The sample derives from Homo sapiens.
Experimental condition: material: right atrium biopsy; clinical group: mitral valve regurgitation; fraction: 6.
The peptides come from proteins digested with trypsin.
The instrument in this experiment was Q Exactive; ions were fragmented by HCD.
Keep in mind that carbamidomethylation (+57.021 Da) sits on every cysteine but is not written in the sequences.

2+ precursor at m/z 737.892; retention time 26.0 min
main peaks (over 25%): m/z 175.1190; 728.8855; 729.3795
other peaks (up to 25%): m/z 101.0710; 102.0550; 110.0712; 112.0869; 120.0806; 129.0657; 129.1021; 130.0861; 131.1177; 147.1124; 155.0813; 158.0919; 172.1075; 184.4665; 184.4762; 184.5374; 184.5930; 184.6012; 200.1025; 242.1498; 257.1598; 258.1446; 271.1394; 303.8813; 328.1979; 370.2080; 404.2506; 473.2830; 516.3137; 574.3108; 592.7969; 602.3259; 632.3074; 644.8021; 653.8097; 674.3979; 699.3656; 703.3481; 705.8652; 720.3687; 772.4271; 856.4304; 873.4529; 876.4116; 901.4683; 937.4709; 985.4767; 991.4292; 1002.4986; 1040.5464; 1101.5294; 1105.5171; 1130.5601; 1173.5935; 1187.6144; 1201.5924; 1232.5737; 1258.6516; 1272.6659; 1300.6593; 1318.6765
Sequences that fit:
- QAAFREGLEQAVR (99%)
Elemental formula: C63H103N21O20
Calculated mass: 1473.7688 Da
Bonds covered: 9 of 12
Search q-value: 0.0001
Species: Homo sapiens
Order not fixed by the main ion series: Q1-A2, F4-R5, G7-L8
Matched peaks: 101.0710 = a1; 102.0550 = immonium E; 112.0869 = immonium R-NH3; 120.0806 = immonium F; 158.0919 = y1-NH3; 172.1075 = a2; 175.1190 = y1; 200.1025 = b2; 257.1598 = y2-NH3; 271.1394 = b3; 328.1979 = y3-NH3; 473.2830 = y4; 574.3108 = b5; 592.7969 = b11-NH3(2+); 602.3259 = y5; 703.3481 = b6; 728.8855 = parent-H2O(2+); 729.3795 = parent-NH3(2+); 772.4271 = y7; 856.4304 = b8-NH3; 873.4529 = b8; 901.4683 = y8; 985.4767 = b9-NH3; 1002.4986 = b9; 1040.5464 = y9-NH3; 1130.5601 = b10; 1173.5935 = a11; 1187.6144 = y10-NH3; 1201.5924 = b11; 1258.6516 = y11-NH3; 1272.6659 = a12; 1300.6593 = b12